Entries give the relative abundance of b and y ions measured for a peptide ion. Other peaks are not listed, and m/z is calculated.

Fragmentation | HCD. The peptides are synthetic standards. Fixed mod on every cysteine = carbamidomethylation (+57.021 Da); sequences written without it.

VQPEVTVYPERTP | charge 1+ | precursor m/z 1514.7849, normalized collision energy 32
1061.563, 100 y9; 373.219, 90 y3; 599.315, 54 y5; 1287.658, 37 y11; 1298.674, 37 b11; 861.446, 35 y7;
228.134, 33 b2; 762.378, 33 y6; 654.346, 32 b6; 1399.722, 32 b12; 916.477, 25 b8

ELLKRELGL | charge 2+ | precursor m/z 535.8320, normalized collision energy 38
828.530, 100 y7; 715.446, 96 y6; 587.351, 37 y5; 243.134, 28 b2; 414.769, 24 y7^2+; 132.102, 20 y1;
189.123, 19 y2; 470.285, 18 b8^2+; 640.414, 15 b5; 358.227, 12 y6^2+; 471.311, 11 y8^2+; 939.562, 7 b8;
941.614, 6 y8; 769.457, 5 b6; 320.711, 3 b5^2+; 385.232, 2 b6^2+; 882.541, 2 b7

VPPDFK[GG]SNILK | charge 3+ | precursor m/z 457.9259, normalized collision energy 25
588.325, 100 y9^2+; 636.851, 64 y10^2+; 197.128, 17 b2; 574.356, 16 y5; 147.113, 9 y1; 260.197, 8 y2;
482.285, 6 y7^2+; 487.324, 3 y4; 963.562, 3 y7; 373.281, 2 y3; 409.208, 2 b4; 556.277, 2 b5;
816.494, 2 y6; 1078.589, 2 y8; 399.711, 1 b6^2+; 408.751, 1 y6^2+; 539.798, 1 y8^2+

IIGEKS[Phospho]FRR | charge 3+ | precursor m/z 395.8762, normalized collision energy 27
480.227, 100 y7^2+; 536.769, 50 y8^2+; 227.175, 44 b2; 175.119, 42 y1; 478.288, 30 y3; 239.648, 21 y3^2+;
387.195, 9 y5^2+; 645.287, 7 y4; 284.197, 2 b3; 323.147, 2 y4^2+; 451.716, 2 y6^2+; 773.382, 2 y5;
331.220, 1 y2